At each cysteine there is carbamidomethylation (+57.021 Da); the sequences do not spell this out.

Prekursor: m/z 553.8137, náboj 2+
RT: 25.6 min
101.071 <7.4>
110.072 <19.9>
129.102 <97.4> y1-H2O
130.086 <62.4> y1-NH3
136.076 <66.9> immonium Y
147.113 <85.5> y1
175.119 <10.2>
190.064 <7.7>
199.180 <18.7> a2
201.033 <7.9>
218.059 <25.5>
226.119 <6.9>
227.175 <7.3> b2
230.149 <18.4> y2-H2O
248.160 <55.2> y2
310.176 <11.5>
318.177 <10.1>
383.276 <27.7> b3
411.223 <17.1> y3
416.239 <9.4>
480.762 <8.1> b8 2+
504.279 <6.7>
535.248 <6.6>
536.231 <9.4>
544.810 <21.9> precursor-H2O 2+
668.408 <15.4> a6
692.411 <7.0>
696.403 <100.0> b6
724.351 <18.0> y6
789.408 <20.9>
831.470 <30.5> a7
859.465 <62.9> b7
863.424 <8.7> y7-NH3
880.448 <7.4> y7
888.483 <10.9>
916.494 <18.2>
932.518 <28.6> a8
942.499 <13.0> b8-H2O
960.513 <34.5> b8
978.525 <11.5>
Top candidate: ILRPSEYTK - secure
Precursor error: -0.3 ppm; Matched intensity: 80%; Backbone bonds with an ion: 5 of 8; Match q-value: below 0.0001; Species: Homo sapiens; Stretches of unproven order: P4-E6

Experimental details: Species sampled: Homo sapiens. Conditions of this sample: material: tumor tissue; clinical group: adamantinomatous craniopharyngioma. Digested with trypsin. The peptide ions were fragmented by HCD; the mass spectrometer was Q Exactive Plus.